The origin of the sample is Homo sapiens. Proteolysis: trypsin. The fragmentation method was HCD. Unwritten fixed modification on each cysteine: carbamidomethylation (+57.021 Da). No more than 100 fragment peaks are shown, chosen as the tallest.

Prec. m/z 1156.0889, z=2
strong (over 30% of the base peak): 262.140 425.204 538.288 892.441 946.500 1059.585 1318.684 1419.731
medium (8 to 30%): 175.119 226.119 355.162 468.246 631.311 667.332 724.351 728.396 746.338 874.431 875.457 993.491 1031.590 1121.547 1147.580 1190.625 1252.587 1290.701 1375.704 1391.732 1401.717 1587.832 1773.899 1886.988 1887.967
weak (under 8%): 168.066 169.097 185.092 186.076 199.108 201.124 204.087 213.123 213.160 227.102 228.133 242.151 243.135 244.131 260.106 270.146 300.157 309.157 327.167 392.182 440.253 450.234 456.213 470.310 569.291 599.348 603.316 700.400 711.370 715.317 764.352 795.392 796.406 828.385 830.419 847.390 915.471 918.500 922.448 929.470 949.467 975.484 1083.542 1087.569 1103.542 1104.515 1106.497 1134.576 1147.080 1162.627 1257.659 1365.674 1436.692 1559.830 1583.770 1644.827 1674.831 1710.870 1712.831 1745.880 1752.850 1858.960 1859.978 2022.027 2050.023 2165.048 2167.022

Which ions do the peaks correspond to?
262.140: y2; 425.204: y3; 538.288: y4; 667.332: y5; 724.351: y6; 795.392: y7; 892.441: y8; 993.491: y9; 1121.547: y10; 1252.587: y11; 1365.674: y12; 1583.770: y14; 1712.831: y15; 213.160: b2; 470.310: b4; 599.348: b5; 728.396: b6; 875.457: b7; 946.500: b8; 1059.585: b9; 1190.625: b10; 1318.684: b11; 1419.731: b12; 1587.832: b14; 1644.827: b15; 1773.899: b16; 1886.988: b17; 2050.023: b18; 2165.048: b19; 244.131: y2-H2O; 874.431: y8-H2O; 975.484: y9-H2O; 1103.542: y10-H2O; 1104.515: y10-NH3; 711.370: b6-NH3; 929.470: b8-NH3; 1401.717: b12-H2O; 700.400: a6; 918.500: a8; 1031.590: a9; 1162.627: a10; 1391.732: a12; 1559.830: a14; 1745.880: a16; 2022.027: a18; 1147.080: precursor-H2O^2; 1147.580: precursor-NH3^2; 169.097: internal PA; 199.108: internal TP; 201.124: internal VT; 226.119: internal PAG; 243.135: internal EL; 260.106: internal MQ; 270.146: internal TPA; 300.157: internal GEL; 309.157: internal QTP-H2O; 327.167: internal QTP; 355.162: internal PAGE; 392.182: internal LYD; 468.246: internal PAGEL; 631.311: internal PAGELY

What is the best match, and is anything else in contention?
LVTREEFAIMQTPAGELYDK (prob. 99%)

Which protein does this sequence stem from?
Stalled ribosome sensor GCN1 (GCN1, Q92616), residues 757 to 776.

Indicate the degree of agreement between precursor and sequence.
From the calculated m/z, 1156.0856, an error of +2.9 ppm follows.